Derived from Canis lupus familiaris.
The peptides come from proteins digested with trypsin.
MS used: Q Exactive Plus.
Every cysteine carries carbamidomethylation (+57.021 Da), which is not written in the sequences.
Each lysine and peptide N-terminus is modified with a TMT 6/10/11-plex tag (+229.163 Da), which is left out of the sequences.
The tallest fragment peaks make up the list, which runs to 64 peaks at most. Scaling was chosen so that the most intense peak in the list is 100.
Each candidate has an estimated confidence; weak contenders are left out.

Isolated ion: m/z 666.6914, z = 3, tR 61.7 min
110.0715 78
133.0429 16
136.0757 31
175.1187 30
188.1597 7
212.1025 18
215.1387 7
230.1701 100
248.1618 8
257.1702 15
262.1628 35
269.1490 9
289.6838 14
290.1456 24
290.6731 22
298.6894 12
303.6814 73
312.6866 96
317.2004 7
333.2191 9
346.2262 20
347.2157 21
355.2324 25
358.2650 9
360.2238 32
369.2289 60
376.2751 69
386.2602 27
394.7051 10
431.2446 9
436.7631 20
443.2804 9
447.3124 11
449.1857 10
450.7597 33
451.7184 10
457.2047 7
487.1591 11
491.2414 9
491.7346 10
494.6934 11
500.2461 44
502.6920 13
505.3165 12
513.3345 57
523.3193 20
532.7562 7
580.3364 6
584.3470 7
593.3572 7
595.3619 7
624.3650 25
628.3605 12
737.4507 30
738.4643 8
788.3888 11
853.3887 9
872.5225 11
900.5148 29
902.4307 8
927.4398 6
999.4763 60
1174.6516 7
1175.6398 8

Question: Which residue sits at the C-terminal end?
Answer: Lysine, written K.

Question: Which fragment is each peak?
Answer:
- y1 +K, 376.2751
- y2 +H, 513.3345
- y2++, 257.1702
- y3 +D, 628.3605
- y4 +C, 788.3888
- y5 +N, 902.4307
- y5++, 451.7184
- y6 +P, 999.4763
- y6++, 500.2461
- b2 +GV, 386.2602
- b3 +H, 523.3193
- b3++, 262.1628
- b4 +T, 624.3650
- b4++, 312.6866
- b5 +L, 737.4507
- b5++, 369.2289
- b6 +Y, 900.5148
- b6++, 450.7597
- y6-H2O++, 491.2414
- y6-NH3++, 491.7346
- b4-H2O++, 303.6814
- b5-H2O++, 360.2238
- a2, 358.2650
- a6, 872.5225
- internal-PN, 212.1025
- internal-TL, 215.1387
- internal-PNCD, 487.1591
- H immonium, 110.0715
- C(cam) immonium, 133.0429
- Y immonium, 136.0757
- cleaved tag, 230.1701

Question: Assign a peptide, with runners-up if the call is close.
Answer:
* GVHTLYVPNCDHK, 0.99

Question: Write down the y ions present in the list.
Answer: y1, y2, y3, y4, y5 and y6.

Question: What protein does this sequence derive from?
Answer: Insulin-like growth factor-binding protein 6 (IGFBP6, A0A8P0NSQ8), residues 179 to 191.

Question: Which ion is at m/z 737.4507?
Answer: m/z 737.4507 corresponds to b5, i.e. the first 5 residues (GVHTL), charge 1+.

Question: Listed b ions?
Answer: b2, b3, b4, b5 and b6.